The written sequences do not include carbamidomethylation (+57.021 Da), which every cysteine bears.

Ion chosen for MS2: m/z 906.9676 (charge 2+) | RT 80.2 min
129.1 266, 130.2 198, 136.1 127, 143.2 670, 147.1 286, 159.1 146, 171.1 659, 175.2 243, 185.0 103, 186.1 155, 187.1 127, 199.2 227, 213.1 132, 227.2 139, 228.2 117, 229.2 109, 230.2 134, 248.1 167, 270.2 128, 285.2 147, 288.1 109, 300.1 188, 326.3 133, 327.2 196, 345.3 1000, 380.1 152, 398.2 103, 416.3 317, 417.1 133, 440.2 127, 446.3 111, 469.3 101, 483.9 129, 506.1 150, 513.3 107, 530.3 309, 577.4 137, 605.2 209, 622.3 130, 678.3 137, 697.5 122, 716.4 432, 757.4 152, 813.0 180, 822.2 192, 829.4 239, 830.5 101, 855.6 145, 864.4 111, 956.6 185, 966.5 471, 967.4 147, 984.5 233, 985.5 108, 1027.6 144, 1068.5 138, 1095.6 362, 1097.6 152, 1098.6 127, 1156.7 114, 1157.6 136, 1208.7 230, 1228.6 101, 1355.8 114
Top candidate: AVETGFLEHLWNAPTK, probability 0.99
Modifications: none; Formula: C84H125N21O24; Monoisotopic mass: 1811.9206 Da; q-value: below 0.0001; Protein match: Argininosuccinate synthase (argG, A0QYS6); Species: Mycolicibacterium smegmatis
Fragment ions: [(129.1, "y1-H2O"), (143.2, "a2"), (147.1, "y1"), (159.1, "immonium W"), (171.1, "b2"), (230.2, "y2-H2O"), (248.1, "y2"), (300.1, "b3"), (327.2, "y3-H2O"), (345.3, "y3"), (398.2, "y4-H2O"), (416.3, "y4"), (440.2, "b5-H2O"), (483.9, "y8++ or b9-H2O++"), (513.3, "y5-NH3"), (530.3, "y5"), (577.4, "a6"), (605.2, "b6"), (716.4, "y6"), (757.4, "y13++"), (822.2, "y14++"), (829.4, "y7"), (830.5, "y7 iso1"), (966.5, "y8"), (967.4, "y8 iso1"), (984.5, "b9"), (985.5, "b9 iso1"), (1095.6, "y9"), (1097.6, "b10"), (1098.6, "b10 iso1"), (1208.7, "y10"), (1355.8, "y11")]

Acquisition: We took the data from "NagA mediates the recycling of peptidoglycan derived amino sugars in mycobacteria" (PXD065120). Sample organism: Mycolicibacterium smegmatis. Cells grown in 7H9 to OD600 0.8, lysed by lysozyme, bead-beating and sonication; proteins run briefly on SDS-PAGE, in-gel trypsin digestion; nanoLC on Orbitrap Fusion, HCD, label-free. Conditions of this sample: material: whole cells; medium: Middlebrook 7H9; time: mid-exponential phase (OD600 0.8); genotype: wild type. Protease: trypsin. Instrument for these spectra: Orbitrap Fusion. Fragment masses are of low resolution, good to about 0.5 m/z.